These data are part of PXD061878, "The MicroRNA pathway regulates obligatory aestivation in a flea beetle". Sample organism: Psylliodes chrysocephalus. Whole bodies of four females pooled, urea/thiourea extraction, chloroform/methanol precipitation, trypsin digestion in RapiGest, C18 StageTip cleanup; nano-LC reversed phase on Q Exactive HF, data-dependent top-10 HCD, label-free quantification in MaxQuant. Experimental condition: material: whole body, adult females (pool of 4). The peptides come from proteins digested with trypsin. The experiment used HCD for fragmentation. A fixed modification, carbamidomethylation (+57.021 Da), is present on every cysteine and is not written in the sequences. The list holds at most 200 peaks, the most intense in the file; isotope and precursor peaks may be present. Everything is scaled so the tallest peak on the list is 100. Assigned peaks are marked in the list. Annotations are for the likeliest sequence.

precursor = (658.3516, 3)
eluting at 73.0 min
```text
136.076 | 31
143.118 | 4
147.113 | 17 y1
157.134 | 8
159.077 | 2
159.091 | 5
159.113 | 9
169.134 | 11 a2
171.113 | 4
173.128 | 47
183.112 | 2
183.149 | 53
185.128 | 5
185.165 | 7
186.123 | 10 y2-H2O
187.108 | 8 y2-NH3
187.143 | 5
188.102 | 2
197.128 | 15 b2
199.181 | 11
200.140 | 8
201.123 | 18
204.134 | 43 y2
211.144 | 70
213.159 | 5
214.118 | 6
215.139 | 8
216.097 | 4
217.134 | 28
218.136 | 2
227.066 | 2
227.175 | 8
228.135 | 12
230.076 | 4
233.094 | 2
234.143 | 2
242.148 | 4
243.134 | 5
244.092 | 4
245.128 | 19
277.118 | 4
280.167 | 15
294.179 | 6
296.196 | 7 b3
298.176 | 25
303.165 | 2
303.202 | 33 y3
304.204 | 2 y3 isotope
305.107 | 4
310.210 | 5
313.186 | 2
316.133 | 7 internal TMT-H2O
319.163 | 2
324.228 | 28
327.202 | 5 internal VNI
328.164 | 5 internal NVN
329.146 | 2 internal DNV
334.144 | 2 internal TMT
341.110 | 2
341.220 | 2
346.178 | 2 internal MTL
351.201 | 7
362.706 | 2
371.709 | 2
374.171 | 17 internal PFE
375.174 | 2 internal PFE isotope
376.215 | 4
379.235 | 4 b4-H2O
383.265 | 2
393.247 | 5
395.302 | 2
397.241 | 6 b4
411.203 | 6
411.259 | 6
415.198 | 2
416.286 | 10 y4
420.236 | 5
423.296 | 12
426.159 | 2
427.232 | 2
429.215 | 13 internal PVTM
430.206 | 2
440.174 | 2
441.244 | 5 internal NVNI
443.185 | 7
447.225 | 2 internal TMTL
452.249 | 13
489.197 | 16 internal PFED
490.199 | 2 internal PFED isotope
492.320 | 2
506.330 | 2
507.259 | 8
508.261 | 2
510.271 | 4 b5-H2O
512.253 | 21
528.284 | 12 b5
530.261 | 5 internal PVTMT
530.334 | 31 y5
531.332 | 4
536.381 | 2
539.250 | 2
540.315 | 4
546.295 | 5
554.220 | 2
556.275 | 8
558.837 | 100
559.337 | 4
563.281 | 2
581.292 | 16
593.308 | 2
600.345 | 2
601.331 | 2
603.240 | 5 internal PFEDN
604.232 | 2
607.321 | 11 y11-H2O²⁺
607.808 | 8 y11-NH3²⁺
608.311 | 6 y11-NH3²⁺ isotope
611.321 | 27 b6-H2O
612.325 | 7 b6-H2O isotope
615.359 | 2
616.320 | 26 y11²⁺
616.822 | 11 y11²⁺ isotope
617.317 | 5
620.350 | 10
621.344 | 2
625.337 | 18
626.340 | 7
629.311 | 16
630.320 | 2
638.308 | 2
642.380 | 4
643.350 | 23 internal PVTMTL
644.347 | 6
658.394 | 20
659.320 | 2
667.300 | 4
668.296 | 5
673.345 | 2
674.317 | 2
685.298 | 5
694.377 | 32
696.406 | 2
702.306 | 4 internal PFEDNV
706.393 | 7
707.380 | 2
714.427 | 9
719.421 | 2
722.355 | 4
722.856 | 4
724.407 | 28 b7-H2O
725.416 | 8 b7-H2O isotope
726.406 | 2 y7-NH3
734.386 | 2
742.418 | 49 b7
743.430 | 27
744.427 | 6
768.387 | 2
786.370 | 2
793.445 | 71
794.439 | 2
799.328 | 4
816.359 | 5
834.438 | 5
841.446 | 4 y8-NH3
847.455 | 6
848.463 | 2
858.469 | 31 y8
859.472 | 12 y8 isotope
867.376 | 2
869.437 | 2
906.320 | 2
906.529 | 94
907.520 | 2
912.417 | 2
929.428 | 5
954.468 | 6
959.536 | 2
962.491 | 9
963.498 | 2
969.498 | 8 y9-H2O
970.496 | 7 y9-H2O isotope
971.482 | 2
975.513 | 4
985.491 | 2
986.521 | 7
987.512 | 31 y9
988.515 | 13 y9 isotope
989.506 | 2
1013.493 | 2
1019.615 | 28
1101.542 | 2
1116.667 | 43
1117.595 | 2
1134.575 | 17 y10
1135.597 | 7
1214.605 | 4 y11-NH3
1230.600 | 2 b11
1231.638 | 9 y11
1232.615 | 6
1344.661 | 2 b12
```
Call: VPVTMTLPFEDNVNIVGK
Match probability: 99%
Molecular formula: C89H145N21O27S
Share of listed intensity explained: 33%
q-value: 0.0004
Protein's organism: Psylliodes chrysocephalus
Probable second peptide in the scan: SLPLIVLETGFK [z=2] - 201.12 b2, 294.18 y2, 298.18 b3, 351.20 y3, 411.26 b4, 452.25 y4, 581.29 y5, 694.38 y6, 793.45 y7, 906.53 y8, 1019.62 y9, 1116.67 y10